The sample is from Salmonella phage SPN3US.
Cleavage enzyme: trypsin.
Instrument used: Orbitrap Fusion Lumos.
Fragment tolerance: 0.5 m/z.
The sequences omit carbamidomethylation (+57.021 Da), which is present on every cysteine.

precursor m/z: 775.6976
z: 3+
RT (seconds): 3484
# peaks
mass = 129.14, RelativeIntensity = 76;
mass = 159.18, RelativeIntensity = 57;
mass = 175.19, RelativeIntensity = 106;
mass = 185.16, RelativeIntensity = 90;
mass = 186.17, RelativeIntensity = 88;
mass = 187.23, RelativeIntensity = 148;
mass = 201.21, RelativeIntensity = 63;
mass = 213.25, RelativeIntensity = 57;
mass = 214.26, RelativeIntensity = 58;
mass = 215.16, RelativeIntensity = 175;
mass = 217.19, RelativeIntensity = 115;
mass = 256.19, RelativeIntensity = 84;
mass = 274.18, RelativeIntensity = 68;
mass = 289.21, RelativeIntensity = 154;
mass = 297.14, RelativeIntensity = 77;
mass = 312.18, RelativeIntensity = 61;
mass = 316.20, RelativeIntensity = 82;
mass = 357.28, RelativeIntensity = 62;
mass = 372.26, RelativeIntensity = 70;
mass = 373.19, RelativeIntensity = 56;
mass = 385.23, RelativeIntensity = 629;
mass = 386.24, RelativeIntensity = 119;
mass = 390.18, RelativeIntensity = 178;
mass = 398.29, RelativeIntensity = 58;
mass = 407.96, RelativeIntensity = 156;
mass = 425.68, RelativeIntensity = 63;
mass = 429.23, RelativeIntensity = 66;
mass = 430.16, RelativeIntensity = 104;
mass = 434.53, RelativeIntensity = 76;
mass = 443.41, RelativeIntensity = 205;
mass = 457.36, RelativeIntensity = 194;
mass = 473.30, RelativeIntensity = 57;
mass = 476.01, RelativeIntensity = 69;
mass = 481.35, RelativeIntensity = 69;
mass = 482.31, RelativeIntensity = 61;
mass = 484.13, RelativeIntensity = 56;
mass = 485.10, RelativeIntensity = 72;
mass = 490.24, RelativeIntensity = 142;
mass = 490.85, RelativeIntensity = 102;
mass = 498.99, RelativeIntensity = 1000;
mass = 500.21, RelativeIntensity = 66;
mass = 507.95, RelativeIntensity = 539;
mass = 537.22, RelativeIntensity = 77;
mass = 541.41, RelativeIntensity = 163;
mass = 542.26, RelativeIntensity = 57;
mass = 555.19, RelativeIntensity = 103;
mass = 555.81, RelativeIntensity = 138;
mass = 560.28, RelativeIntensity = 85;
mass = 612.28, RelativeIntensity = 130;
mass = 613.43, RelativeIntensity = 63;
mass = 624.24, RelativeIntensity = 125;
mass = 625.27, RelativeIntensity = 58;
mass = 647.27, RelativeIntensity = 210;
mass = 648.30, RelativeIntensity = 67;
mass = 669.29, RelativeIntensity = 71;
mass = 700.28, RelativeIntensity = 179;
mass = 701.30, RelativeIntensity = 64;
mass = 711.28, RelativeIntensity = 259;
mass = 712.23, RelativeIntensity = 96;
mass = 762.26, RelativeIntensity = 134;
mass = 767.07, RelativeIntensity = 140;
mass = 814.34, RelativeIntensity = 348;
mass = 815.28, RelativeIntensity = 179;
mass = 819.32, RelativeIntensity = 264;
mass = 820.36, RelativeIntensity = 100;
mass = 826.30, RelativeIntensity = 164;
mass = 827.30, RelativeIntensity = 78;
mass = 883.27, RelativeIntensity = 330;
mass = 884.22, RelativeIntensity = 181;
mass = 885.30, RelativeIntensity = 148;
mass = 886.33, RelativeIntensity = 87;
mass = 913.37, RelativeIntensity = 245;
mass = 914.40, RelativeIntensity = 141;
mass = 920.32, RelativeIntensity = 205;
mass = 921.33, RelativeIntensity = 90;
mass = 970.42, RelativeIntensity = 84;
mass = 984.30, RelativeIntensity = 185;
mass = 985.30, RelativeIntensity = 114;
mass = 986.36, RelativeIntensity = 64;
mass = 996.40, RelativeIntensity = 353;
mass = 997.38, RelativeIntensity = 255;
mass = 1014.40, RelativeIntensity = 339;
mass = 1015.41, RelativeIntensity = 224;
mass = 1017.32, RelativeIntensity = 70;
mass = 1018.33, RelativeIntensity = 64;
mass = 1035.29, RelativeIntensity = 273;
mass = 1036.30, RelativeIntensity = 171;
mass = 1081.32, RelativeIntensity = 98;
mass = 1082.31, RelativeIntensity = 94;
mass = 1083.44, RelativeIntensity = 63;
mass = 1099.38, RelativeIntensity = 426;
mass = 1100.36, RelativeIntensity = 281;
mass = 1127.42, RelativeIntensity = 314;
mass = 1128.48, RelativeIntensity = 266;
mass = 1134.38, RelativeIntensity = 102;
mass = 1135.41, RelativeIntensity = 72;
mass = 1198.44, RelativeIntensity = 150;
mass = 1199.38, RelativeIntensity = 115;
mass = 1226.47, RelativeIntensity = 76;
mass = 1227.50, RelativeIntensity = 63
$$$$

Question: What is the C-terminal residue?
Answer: Arginine [R].

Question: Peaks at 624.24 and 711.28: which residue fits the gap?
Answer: The difference is 87.04, which corresponds to serine (S), residue mass 87.03.

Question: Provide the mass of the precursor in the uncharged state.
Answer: Multiplying (m/z − 1.00728) by 3 gives a neutral mass of 2324.071 Da.

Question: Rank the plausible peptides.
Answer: RVEPW[Dioxidation]NVTLVDTGDSSM[Oxidation]TGGR
Certainty: very likely, 90%
Lower-ranked matches: none close

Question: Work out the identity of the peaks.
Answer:
175.19  y1
289.21  y3
390.18  y4
537.22  y5
624.24  y6
711.28  y7
826.30  y8
883.27  y9
984.30  y10
1099.38  y11
1198.44  y12
1035.29  y19++
256.19  b2
385.23  b3
700.28  b5
814.34  b6
913.37  b7
457.36  b7++
1014.40  b8
507.95  b8++
1127.42  b9
1226.47  b10
1081.32  y11-H2O
996.40  b8-H2O
129.14  a1
386.24  b3 13C
625.27  y6 13C
701.30  b5 13C
712.23  y7 13C
815.28  b6 13C
827.30  y8 13C
884.22  y9 13C
914.40  b7 13C
985.30  y10 13C
1015.41  b8 13C
1100.36  y11 13C
1128.48  b9 13C
1199.38  y12 13C
1227.50  b10 13C